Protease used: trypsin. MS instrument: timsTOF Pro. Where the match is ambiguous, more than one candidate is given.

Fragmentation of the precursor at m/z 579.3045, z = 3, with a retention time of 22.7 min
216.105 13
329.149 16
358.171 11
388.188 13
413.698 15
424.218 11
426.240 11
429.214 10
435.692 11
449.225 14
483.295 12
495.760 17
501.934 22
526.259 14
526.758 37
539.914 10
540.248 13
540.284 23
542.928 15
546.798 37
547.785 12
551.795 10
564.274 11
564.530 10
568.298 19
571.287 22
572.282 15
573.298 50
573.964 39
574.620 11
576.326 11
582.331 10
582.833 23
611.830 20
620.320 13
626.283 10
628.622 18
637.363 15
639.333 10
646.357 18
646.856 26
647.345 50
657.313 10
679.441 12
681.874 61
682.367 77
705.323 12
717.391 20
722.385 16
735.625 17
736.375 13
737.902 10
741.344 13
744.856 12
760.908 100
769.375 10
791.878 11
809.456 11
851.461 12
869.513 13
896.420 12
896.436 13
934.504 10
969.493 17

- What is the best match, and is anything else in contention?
  TNSAAQAQILAKDYNK
Probability: 99%

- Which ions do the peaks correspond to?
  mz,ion
358.171,int. SAAQ
424.218,y3
426.240,y7 2+
546.798,y9 2+
573.298,parent-H2O 3+
582.331,y10 2+
626.283,b7-H2O
646.357,y11 2+
646.856,y11 2+ isotope
681.874,y12 2+
717.391,y13 2+
760.908,y14 2+
851.461,y7